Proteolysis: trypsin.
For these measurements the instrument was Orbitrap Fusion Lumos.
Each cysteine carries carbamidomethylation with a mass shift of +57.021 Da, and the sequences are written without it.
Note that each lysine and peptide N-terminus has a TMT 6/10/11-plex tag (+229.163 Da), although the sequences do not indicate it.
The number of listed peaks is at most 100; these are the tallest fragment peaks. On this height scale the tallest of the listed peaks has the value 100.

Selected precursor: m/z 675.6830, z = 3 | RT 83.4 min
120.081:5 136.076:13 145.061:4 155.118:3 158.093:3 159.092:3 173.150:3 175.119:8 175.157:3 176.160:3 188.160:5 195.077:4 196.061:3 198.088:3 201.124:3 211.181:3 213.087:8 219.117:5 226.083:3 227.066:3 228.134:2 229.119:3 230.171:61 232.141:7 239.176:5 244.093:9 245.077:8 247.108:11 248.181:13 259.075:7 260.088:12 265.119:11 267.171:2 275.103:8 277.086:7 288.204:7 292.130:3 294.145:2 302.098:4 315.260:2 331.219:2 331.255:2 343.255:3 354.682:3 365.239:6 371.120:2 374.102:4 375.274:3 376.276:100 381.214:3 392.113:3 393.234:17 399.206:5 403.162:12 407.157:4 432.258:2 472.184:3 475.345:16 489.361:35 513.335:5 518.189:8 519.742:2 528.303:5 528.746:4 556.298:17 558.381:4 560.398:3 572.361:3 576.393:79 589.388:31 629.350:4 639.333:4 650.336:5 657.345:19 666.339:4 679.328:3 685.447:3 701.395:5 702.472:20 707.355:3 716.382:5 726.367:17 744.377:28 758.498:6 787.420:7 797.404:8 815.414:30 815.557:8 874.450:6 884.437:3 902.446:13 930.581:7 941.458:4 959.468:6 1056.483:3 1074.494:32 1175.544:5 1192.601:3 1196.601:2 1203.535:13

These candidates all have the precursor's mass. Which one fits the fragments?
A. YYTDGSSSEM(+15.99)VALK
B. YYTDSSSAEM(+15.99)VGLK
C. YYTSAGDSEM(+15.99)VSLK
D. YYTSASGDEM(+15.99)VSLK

D
Matched b and y ions: 6 for A, 5 for B, 10 for C and 12 for D.

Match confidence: 0.99
Assignments: 376.276 is y1; 576.393 is y3; 230.171 is intact tag; 489.361 is y2; 1074.494 is b8; 815.414 is b5; 744.377 is b4; 657.345 is b3; 393.234 is b1; 556.298 is b2; 726.367 is b4-H2O; 136.076 is imm. Y; 902.446 is b6; 1203.535 is b9; 260.088 is internal-SGD; 247.108 is internal-YT-H2O; 265.119 is internal-YT; 245.077 is internal-DE; 797.404 is b5-H2O; 787.420 is a5; 277.086 is internal-EM(+15.99); 259.075 is internal-EM(+15.99)-H2O; 758.498 is y5-CH4SO; 365.239 is a1; 959.468 is b7; 874.450 is a6; 716.382 is a4; 1175.544 is a9; 528.303 is a2; 629.350 is a3; 558.381 is y3-H2O; 941.458 is b7-H2O; 302.098 is internal-GDE; 145.061 is internal-SG; 639.333 is b3-H2O; 374.102 is internal-DEM(+15.99)-H2O; 201.124 is internal-SL; 1056.483 is b8-H2O; 1192.601 is y9-H2O; 884.437 is b6-H2O; 392.113 is internal-DEM(+15.99); 227.066 is internal-DE-H2O